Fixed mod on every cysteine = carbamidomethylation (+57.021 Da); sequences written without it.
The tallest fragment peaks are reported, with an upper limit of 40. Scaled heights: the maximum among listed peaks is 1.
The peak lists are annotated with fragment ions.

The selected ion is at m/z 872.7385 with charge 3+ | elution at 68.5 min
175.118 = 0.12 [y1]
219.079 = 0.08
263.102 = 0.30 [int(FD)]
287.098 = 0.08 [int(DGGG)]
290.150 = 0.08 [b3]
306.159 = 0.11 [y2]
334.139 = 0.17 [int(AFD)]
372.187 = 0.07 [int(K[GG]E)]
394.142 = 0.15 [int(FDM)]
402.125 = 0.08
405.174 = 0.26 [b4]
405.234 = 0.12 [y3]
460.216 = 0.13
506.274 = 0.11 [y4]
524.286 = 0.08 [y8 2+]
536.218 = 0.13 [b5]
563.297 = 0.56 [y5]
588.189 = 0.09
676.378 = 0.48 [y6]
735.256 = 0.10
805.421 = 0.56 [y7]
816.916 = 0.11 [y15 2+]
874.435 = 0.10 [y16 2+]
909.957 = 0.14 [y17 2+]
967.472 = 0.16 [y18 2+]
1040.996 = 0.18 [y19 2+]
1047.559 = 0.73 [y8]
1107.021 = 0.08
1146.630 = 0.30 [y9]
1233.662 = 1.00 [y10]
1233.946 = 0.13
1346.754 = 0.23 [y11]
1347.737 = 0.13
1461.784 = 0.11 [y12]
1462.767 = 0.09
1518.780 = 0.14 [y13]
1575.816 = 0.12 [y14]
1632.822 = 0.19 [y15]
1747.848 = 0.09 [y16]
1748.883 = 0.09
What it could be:
1. AAFDMFDADGGGDISVK[GG]ELGTVMR - 99%
Molecular formula: C111H174N30O39S2
Calculated monoisotopic mass: 2615.1996 Da
Precursor error: -2.3 ppm
Protein: Troponin C, skeletal muscle (Tnnc2, P20801)
Precursor neutral mass: 2615.194 Da
Residues whose order the peaks leave open: A1-F3

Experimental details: The sample material stems from Mus musculus. Sample conditions: material: tibialis anterior muscle (pooled); extract: diGly (K-ε-GG) ubiquitin remnant peptide enrichment. Digestion: trypsin. Instrument and fragmentation method: Orbitrap Fusion Lumos, HCD.